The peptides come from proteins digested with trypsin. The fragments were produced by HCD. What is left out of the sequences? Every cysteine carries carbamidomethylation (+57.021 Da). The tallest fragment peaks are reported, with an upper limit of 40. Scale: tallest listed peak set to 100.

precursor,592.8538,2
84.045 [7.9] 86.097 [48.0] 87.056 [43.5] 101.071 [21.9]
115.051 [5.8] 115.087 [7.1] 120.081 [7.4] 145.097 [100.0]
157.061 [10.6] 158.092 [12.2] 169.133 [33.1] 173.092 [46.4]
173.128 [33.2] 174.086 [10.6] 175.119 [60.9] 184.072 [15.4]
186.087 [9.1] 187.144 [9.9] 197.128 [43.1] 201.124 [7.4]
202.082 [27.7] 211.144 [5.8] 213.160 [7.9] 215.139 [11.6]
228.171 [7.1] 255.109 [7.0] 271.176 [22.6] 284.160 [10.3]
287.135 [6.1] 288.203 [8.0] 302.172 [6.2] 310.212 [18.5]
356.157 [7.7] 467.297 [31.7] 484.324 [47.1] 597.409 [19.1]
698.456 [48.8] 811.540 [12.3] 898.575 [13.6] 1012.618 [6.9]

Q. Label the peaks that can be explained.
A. 175.12 (y1 +R) | 288.20 (y2 +L) | 484.32 (y4 +PV) | 597.41 (y5 +L) | 698.46 (y6 +T) | 811.54 (y7 +L) | 898.58 (y8 +S) | 1012.62 (y9 +N) | 173.09 (b2 +TA) | 287.14 (b3 +N) | 158.09 (y1-NH3) | 271.18 (y2-NH3) | 467.30 (y4-NH3) | 356.16 (b4-H2O) | 145.10 (a2) | 169.13 (internal PV-CO) | 173.13 (internal SL-CO) | 174.09 (internal NS-CO) | 184.07 (internal NS-H2O) | 186.09 (internal AN) | 187.14 (internal LT-CO) | 197.13 (internal PV) | 201.12 (internal SL) | 202.08 (internal NS) | 211.14 (internal LP) | 213.16 (internal VL) | 215.14 (internal LT) | 284.16 (internal SLT-H2O) | 302.17 (internal SLT) | 310.21 (internal LPV) | 86.10 (imm L/I) | 87.06 (imm N)

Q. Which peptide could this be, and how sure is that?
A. TANSLTLPVLR
Reliability: 99%

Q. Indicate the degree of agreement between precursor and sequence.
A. Error in ppm: +0.5 (calculated m/z 592.8535).

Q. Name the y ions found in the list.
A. y1, y2, y4, y5, y6, y7, y8 and y9.

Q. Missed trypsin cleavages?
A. None were missed.

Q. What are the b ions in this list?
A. b2 and b3.